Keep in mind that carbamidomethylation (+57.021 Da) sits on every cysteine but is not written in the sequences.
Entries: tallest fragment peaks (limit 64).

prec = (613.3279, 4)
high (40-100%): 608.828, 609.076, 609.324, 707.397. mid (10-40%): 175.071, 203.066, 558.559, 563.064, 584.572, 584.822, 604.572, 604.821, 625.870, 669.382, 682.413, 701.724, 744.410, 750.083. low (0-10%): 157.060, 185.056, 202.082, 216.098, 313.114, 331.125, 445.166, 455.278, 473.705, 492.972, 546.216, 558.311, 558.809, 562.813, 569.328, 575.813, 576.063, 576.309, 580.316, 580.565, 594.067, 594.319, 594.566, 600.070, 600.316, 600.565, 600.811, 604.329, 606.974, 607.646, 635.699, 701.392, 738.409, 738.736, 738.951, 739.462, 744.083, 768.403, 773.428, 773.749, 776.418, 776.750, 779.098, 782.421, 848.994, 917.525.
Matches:
* DSQNTAHGYLILNRTLHQQLK (prob. 99%)
Calculated mass: 2449.2826 Da
Mass error: -0.0 ppm
Intensity explained: 66%
Bond coverage: 11 of 20
Order not fixed by the main ion series: G8-Y9, N13-K21
Peaks accounted for: a2 (175.071), b2-H2O (185.056), b2 (203.066), int SQ (216.098), b3-H2O (313.114), b3 (331.125), b4 (445.166), y11^3+ (455.278), y12^3+ (492.972), b5 (546.216), y19^4+ (562.813), y19^4+ iso1 (563.064), y9^2+ (569.328), y20^4+ (584.572), y20^4+ iso1 (584.822), p-H2O^4+ (608.828), p-NH3^4+ (609.076), p-NH3^4+ iso1 (609.324), y10^2+ (625.870), y16^3+ (635.699), y17^3+ (669.382), y11^2+ (682.413), y18^3+ (707.397), y12^2+ (738.951), y19^3+ (750.083), y20^3+ (779.098), y14^2+ (848.994), y15^2+ (917.525)

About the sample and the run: Conditions of this sample: run type: standard. Fragmentation used: HCD. The peptides are synthetic standards.